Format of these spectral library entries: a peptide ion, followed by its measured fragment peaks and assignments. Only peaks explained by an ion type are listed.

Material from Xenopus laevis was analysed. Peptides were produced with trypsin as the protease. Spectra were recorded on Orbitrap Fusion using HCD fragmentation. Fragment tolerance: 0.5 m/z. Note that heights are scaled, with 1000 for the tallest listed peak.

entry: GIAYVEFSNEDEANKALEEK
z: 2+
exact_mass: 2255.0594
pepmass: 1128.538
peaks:
[136.1,155] (imm Y)
[171.1,316] (b2)
[242.2,1000] (b3)
[276.1,380] (y2)
[405.2,470] (y3 or b4)
[504.1,513] (b5)
[518.3,458] (y4)
[589.3,386] (y5)
[605.4,256] (a6)
[1119.7,418] (prec-H2O²⁺)
[1146.5,569] (y10)
[1225.5,199] (b11)
[1336.6,650] (b12-H2O)
[1459.6,183] (y13-NH3)
[1476.5,573] (y13)
[1477.6,460] (y13 M+1)
[1623.6,140] (y14)
[1851.8,153] (y16 or b17)
//
Reliability: 99%

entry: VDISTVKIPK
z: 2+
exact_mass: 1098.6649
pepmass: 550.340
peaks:
[129.1,896] (y1-H2O)
[147.1,362] (y1)
[187.2,361] (a2)
[215.1,661] (b2)
[226.1,216] (y2-H2O)
[244.2,918] (y2)
[328.2,157] (b3)
[357.2,191] (y3)
[372.2,214] (b7²⁺)
[443.4,690] (y8²⁺)
[485.2,308] (y4)
[498.3,254] (b5-H2O)
[501.0,419] (y9²⁺)
[541.4,448] (prec-H2O²⁺)
[685.4,269] (y6)
[772.5,1000] (y7)
[773.5,458] (y7 M+1)
[856.5,258] (b8)
[885.5,280] (y8)
[886.6,196] (y8 M+1)
[936.6,105] (b9-NH3)
[1000.6,337] (y9)
[1001.6,129] (y9 M+1)
//
Reliability: 99%

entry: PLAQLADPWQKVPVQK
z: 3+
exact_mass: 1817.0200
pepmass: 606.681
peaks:
[129.1,699] (y1-H2O)
[147.0,393] (y1)
[159.1,299] (imm W)
[183.1,980] (a2)
[211.1,448] (b2)
[257.1,312] (y2-H2O)
[410.2,472] (b4)
[471.2,813] (y4)
[472.3,237] (y4 M+1)
[523.1,224] (b5)
[555.3,1000] (y9²⁺)
[570.3,265] (y5)
[594.2,213] (b6)
[613.2,219] (y10²⁺)
[639.3,164] (y11-H2O²⁺)
[698.4,204] (y6)
[705.1,219] (y12²⁺)
[709.3,376] (b7)
[710.3,183] (b7 M+1)
[763.4,139] (b14-H2O²⁺)
[804.6,175] (y14²⁺)
[809.4,137] (y7-NH3)
[826.4,264] (y7)
[827.4,96] (y7 M+1)
[1012.5,159] (y8)
[1109.6,214] (y9)
[1110.5,116] (y9 M+1)
[1347.7,31] (b12)
//
Reliability: 99%

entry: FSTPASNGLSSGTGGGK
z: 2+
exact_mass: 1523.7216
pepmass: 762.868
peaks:
[129.0,289] (y1-H2O)
[207.2,134] (a2)
[217.1,393] (b2-H2O)
[261.1,108] (y3)
[318.1,99] (y4)
[325.9,88] (y8²⁺)
[336.2,85] (b3)
[504.3,178] (b5)
[595.3,1000] (y14²⁺)
[636.9,304] (y15-H2O²⁺)
[645.9,467] (y15²⁺)
[650.2,379] (y8)
[745.2,222] (b8-NH3 or y9-H2O)
[820.4,160] (y10)
[858.3,148] (b9-NH3)
[934.5,133] (y11)
[1021.3,396] (y12)
[1022.4,280] (y12 M+1)
[1189.5,326] (y14)
[1290.5,55] (y15)
//
Reliability: 99%